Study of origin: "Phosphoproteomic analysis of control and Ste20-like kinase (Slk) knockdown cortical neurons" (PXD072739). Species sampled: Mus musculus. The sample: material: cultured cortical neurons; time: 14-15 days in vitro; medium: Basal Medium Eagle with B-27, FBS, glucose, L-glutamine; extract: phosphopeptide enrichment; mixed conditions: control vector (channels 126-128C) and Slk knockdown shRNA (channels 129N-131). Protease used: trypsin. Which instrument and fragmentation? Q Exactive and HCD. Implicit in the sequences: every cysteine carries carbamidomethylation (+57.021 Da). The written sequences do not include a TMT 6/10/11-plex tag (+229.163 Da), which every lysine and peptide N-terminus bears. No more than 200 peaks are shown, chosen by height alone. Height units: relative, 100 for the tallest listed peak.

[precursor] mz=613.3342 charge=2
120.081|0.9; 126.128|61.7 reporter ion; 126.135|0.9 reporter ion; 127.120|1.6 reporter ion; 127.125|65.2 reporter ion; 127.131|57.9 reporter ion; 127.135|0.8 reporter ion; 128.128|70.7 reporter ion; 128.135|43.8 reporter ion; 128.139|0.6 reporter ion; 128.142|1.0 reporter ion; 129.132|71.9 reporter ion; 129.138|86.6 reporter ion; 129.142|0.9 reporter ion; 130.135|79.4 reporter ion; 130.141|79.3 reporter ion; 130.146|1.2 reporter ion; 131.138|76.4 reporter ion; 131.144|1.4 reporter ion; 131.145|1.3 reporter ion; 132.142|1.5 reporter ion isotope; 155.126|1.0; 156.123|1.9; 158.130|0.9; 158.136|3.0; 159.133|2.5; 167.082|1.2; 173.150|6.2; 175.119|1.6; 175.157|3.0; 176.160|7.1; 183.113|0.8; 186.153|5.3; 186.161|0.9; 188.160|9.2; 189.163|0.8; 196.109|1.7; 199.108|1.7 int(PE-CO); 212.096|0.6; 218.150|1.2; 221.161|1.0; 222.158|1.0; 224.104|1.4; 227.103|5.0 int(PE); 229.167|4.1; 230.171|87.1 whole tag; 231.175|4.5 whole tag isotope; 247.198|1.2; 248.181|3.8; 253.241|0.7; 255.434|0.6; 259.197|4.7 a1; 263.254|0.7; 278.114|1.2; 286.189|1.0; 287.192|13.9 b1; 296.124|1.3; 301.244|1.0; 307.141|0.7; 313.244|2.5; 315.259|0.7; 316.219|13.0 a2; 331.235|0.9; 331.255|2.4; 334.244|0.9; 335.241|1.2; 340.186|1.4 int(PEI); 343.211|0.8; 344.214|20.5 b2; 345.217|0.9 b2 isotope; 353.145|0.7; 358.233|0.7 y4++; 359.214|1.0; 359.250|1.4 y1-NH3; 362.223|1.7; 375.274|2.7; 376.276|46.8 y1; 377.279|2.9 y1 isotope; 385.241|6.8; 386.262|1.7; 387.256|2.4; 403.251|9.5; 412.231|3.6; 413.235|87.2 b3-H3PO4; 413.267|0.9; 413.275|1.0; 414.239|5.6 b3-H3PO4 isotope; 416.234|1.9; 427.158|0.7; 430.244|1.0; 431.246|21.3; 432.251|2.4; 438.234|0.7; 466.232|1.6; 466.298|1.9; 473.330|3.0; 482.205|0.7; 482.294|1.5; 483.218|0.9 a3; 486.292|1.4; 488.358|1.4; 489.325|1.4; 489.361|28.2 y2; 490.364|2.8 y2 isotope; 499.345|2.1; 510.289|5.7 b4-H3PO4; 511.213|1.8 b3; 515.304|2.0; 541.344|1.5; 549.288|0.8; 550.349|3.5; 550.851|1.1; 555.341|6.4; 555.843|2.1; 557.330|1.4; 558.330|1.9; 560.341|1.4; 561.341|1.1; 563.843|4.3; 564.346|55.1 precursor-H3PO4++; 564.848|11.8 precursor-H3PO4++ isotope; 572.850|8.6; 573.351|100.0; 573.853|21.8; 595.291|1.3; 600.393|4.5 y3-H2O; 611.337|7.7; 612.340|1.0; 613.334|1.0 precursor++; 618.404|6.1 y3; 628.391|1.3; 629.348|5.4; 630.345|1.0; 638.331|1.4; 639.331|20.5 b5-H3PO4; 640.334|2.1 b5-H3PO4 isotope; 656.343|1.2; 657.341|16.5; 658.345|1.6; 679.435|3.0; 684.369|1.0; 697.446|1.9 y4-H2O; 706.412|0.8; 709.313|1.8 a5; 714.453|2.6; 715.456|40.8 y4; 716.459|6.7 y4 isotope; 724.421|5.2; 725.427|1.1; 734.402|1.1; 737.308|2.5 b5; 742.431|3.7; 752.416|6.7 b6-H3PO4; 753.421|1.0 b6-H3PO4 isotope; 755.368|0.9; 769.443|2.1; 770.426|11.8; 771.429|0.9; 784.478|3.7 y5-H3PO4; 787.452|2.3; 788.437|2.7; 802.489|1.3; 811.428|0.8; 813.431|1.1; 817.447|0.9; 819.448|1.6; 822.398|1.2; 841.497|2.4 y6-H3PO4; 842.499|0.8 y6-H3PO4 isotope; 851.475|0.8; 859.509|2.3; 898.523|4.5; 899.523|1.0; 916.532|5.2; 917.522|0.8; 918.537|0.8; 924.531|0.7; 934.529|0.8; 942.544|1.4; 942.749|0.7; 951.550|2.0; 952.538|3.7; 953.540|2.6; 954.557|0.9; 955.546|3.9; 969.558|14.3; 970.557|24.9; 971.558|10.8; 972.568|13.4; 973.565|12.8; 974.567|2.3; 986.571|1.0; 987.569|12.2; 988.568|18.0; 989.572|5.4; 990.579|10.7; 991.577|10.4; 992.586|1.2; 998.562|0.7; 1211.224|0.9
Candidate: GGS[Phospho]PEIK - very strong, 99%
Modifications: phosphorylation on S3; Molecular formula: C45[13C]8H91N10[15N]2O18P; Calculated monoisotopic mass: 1224.6521 Da; Precursor error: +1.4 ppm; Bond coverage: 6 of 6; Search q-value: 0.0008